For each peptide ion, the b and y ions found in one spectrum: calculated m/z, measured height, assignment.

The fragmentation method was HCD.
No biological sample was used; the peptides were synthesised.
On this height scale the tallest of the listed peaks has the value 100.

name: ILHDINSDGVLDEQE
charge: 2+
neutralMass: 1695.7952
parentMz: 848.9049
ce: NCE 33
mz: [148.060, 227.175, 276.119, 364.234, 405.162, 454.727, 479.261, 483.238, 520.189, 532.772, 592.345, 633.273, 646.828, 706.388, 793.420, 908.447, 965.469, 1064.537, 1177.621, 1292.648, 1421.691]
int: [31, 2, 71, 56, 8, 5, 100, 18, 7, 8, 61, 7, 2, 31, 15, 30, 84, 92, 26, 23, 11]
annotation: ["y1", "b2", "y2", "b3", "y3", "b8^2+", "b4", "b9^2+", "y4", "b10^2+", "b5", "y5", "b12^2+", "b6", "b7", "b8", "b9", "b10", "b11", "b12", "b13"]

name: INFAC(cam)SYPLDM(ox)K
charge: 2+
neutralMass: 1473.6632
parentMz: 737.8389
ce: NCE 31
mz: [147.113, 228.134, 294.148, 375.203, 409.175, 446.240, 515.223, 522.259, 606.270, 619.312, 624.275, 782.375, 856.366, 869.407, 1029.438, 1100.475, 1247.543, 1361.586]
int: [9, 86, 30, 38, 14, 7, 6, 4, 2, 100, 2, 18, 2, 25, 34, 28, 14, 3]
annotation: ["y1", "b2", "y2", "b3", "y3", "b4", "y8^2+", "y4", "b5", "y5", "y10^2+", "y6", "b7", "y7", "y8", "y9", "y10", "y11"]

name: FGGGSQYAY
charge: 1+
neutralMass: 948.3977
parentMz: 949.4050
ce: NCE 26
mz: [182.081, 205.097, 253.118, 262.119, 319.140, 406.172, 416.182, 534.231, 544.240, 631.272, 688.294, 697.294, 745.315, 768.331, 802.337]
int: [4, 3, 5, 4, 13, 16, 10, 65, 15, 3, 2, 90, 8, 100, 7]
annotation: ["y1", "b2", "y2", "b3", "b4", "b5", "y3", "b6", "y4", "y5", "y6", "b7", "y7", "b8", "y8"]

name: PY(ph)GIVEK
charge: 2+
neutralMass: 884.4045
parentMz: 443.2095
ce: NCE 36
mz: [147.113, 276.155, 341.090, 375.224, 398.111, 511.195, 545.329, 610.264, 739.306, 788.359]
int: [32, 9, 31, 5, 67, 100, 3, 23, 2, 4]
annotation: ["y1", "y2", "b2", "y3", "b3", "b4", "y5", "b5", "b6", "y6"]

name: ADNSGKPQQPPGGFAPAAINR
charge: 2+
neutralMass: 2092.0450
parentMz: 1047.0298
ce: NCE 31
mz: [175.119, 187.071, 289.162, 301.114, 388.146, 402.246, 445.168, 473.283, 544.320, 573.263, 584.317, 641.373, 670.315, 712.410, 760.902, 798.374, 824.950, 853.460, 859.478, 896.976, 916.500, 926.433, 953.998, 973.521, 1011.511, 1023.485, 1070.574, 1167.627, 1295.686, 1423.744, 1452.687, 1520.797]
int: [6, 2, 5, 5, 8, 2, 8, 3, 1, 8, 7, 14, 4, 5, 3, 6, 4, 2, 2, 1, 2, 15, 5, 5, 2, 2, 16, 100, 8, 3, 2, 70]
annotation: ["y1", "b2", "y2", "b3", "b4", "y3", "b5", "y4", "y5", "b6", "y12^2+", "y6", "b7", "y7", "y15^2+", "b8", "y16^2+", "y17^2+", "y8", "y18^2+", "y9", "b9", "y19^2+", "y10", "y20^2+", "b10", "y11", "y12", "y13", "y14", "b15", "y15"]

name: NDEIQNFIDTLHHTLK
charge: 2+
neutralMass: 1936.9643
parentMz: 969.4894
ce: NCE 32
mz: [147.113, 230.077, 260.197, 359.120, 361.245, 472.204, 498.303, 600.262, 635.362, 748.446, 790.433, 849.494, 861.374, 964.521, 1077.605, 1224.674, 1338.716, 1466.775, 1579.859]
int: [9, 55, 7, 100, 12, 18, 19, 6, 19, 8, 8, 15, 6, 21, 30, 14, 26, 10, 6]
annotation: ["y1", "b2", "y2", "b3", "y3", "b4", "y4", "b5", "y5", "y6", "y13^2+", "y7", "b7", "y8", "y9", "y10", "y11", "y12", "y13"]

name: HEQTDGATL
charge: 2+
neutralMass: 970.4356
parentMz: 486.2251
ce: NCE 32
mz: [132.102, 233.150, 267.109, 306.125, 334.635, 395.167, 420.678, 496.215, 611.242, 668.263, 739.301, 840.348]
int: [86, 82, 48, 3, 6, 17, 14, 14, 37, 75, 100, 25]
annotation: ["y1", "y2", "b2", "b5^2+", "b6^2+", "b3", "b8^2+", "b4", "b5", "b6", "b7", "b8"]

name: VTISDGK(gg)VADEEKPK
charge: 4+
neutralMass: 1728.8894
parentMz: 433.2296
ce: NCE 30
mz: [147.113, 201.123, 244.166, 315.676, 372.261, 373.190, 386.544, 408.709, 458.243, 501.303, 579.312, 607.822, 630.346, 665.336, 708.852, 745.373, 816.410, 915.478]
int: [12, 41, 53, 5, 14, 5, 8, 9, 7, 14, 16, 24, 18, 22, 100, 46, 59, 40]
annotation: ["y1", "b2", "y2", "y5^2+", "y3", "y6^2+", "y9^3+", "y7^2+", "y8^2+", "y4", "y9^2+", "y10^2+", "y5", "y11^2+", "y12^2+", "y6", "y7", "y8"]

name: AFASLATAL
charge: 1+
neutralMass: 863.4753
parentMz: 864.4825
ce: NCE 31
mz: [132.102, 203.139, 219.113, 290.150, 304.187, 375.224, 377.182, 488.308, 490.266, 561.303, 662.351, 733.388]
int: [7, 18, 86, 100, 11, 11, 76, 7, 62, 37, 14, 7]
annotation: ["y1", "y2", "b2", "b3", "y3", "y4", "b4", "y5", "b5", "b6", "b7", "b8"]

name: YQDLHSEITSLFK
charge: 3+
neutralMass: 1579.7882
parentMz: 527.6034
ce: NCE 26
mz: [147.113, 292.129, 294.181, 298.176, 329.153, 372.669, 407.156, 407.265, 437.190, 462.755, 493.733, 494.297, 520.240, 531.285, 544.256, 587.827, 595.345, 645.340, 657.299, 708.429, 709.370, 837.472, 873.374, 924.504, 1061.563]
int: [14, 22, 6, 1, 6, 3, 7, 2, 6, 2, 2, 4, 1, 18, 1, 18, 11, 100, 2, 8, 44, 4, 3, 10, 1]
annotation: ["y1", "b2", "y2", "y5^2+", "b5^2+", "b6^2+", "b3", "y3", "b7^2+", "y8^2+", "b8^2+", "y4", "b4", "y9^2+", "b9^2+", "y10^2+", "y5", "y11^2+", "b5", "y6", "y12^2+", "y7", "b7", "y8", "y9"]